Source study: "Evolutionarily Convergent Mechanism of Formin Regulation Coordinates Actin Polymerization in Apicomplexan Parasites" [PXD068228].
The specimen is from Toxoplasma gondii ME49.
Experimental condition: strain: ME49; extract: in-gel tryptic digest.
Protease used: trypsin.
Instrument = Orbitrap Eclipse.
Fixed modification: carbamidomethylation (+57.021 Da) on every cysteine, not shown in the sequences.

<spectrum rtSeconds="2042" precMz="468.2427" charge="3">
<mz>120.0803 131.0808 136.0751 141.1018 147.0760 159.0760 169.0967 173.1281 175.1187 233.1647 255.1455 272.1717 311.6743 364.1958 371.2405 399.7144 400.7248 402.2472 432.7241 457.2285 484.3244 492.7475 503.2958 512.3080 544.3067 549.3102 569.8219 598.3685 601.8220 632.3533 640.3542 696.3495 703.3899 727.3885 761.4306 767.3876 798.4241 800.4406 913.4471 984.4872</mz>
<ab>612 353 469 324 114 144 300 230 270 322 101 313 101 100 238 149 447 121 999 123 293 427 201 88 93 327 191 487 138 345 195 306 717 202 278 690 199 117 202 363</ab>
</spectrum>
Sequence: SAFIADASHTVQR - very high
Modified residues: none; Calculated monoisotopic mass: 1401.7001 Da; Error: +4.4 ppm; Bond coverage: 9 of 12; From protein: EF hand domain-containing protein (TGME49_216620, A0A125YJZ8)
Assignments:
ion	m/z
immonium F	120.0803
y9++	492.7475
y9	984.4872
a2	131.0808
y1	175.1187
y8	913.4471
y6	727.3885
y4	503.2958
y7	798.4241
y5	640.3542
y7++	399.7144
b2	159.0760
y8++	457.2285
y3	402.2472
y5-H2O++	311.6743
y6++	364.1958